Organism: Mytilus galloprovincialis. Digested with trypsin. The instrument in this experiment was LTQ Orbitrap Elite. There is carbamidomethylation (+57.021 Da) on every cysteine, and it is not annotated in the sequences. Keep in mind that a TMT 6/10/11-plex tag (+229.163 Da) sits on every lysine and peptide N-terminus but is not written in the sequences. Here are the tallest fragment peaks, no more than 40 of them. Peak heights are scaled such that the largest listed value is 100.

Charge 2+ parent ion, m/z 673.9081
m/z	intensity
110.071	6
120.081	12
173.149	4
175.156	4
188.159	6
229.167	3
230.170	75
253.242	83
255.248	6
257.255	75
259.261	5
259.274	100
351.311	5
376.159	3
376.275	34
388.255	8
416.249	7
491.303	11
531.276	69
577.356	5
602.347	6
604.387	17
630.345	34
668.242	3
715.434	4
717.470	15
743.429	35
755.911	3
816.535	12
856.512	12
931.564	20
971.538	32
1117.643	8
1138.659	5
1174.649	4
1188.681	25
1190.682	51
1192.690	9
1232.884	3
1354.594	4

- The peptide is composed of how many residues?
  7 residues.

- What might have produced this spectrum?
  - WDVLIDK, probability 0.99

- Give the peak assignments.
    230.17 tag ion
  531.28 b(2)
  743.43 b(4)
  376.28 y(1)
  630.35 b(3)
  971.54 b(6)
  931.56 y(6)
  604.39 y(3)
  717.47 y(4)
  856.51 b(5)
  816.54 y(5)
  491.30 y(2)
  388.26 a(1)
  416.25 b(1)
  602.35 a(3)
  715.43 a(4)

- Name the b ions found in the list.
  b1, b2, b3, b4, b5 and b6.

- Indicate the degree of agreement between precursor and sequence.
  Calculated m/z 673.9078 implies an error of +0.4 ppm.